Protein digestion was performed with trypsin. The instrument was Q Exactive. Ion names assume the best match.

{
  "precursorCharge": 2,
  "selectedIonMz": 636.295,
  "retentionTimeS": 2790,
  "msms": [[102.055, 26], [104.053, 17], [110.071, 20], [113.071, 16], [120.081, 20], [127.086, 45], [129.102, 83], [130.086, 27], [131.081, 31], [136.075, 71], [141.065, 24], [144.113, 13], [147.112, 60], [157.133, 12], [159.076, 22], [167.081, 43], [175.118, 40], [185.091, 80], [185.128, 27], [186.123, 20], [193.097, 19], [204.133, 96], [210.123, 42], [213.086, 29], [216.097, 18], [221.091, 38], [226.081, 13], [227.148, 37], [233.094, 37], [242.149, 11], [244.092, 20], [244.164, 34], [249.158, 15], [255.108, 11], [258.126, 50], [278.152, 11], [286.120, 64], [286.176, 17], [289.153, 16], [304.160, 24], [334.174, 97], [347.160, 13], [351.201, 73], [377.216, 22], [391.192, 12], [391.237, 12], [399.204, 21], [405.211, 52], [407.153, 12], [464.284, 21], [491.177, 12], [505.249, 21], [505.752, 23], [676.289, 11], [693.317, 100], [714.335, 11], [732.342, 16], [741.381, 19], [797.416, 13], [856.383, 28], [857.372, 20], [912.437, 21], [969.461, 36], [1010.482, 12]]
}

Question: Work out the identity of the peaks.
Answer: 147.112: y1 +K, 204.133: y2 +G, 351.201: y3 +F, 464.284: y4 +L, 159.076: b2 +GT, 129.102: y1-H2O, 130.086: y1-NH3, 186.123: y2-H2O, 334.174: y3-NH3, 141.065: b2-H2O, 255.108: b3-H2O, 131.081: a2, 391.192: internal-NYL, 407.153: internal-ENY, 102.055: immonium E, 120.081: immonium F, 136.075: immonium Y

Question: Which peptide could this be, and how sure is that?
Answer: GTNEENYLFGK, probability 99%

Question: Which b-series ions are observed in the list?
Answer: b2.

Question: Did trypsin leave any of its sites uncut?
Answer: None were missed.